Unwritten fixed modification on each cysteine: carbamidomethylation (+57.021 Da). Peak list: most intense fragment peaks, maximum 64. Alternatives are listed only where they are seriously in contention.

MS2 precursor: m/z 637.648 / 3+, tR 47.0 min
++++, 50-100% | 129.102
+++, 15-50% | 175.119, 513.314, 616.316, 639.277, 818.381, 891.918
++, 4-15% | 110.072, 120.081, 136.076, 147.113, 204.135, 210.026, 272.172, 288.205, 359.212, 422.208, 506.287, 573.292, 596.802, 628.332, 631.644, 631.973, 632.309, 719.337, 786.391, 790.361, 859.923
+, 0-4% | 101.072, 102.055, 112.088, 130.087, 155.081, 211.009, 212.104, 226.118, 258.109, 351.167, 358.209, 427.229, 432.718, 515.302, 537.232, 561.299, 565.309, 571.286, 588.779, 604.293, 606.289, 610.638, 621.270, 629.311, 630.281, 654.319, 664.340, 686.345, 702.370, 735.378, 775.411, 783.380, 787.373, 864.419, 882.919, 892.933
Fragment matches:
147.113  y1
204.135  y2
351.167  y3
422.208  y4
664.340  y6
735.378  y7
864.419  y8
432.718  y8^2
596.802  y11^2
654.319  y12^2
818.381  y15^2
891.918  y16^2
719.337  b6
790.361  b7
588.779  b10^2
882.919  b16^2
129.102  y1-H2O
130.087  y1-NH3
358.209  y4-CH4SO
859.923  y16-CH4SO^2
616.316  precursor-CH4SO^3
631.644  precursor-H2O^3
631.973  precursor-NH3^3
101.072  imm Q
102.055  imm E
120.081  imm F
632.309  precursor-NH3^3+i
Leading candidate: KFAEQDAKEEANKAM(+15.99)GK (confident, 99%)
Chemical formula: C80H131N23O29S | Calculated monoisotopic mass: 1909.9204 Da | Explained intensity: 54% | Cleavages seen: 12 of 16 | Source protein: Peptidyl-prolyl cis-trans isomerase FKBP5 (FKBP5, Q13451) | Residues: 415-431 | Taxon: Homo sapiens | Precursor neutral mass: 1909.922 Da | Residues the ladder does not order: A3-Q5, K8-E9, N12-K13

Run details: The sample originates from Homo sapiens. Recorded for this sample: strain: primary erythroid progenitor (CFU-E) cells; material: whole cell lysate; clinical group: healthy donor; treatment: unstimulated, growth factor deprived; method: label-free LC-MS/MS, Q Exactive. The digest was prepared with trypsin. The data were collected using HCD fragmentation.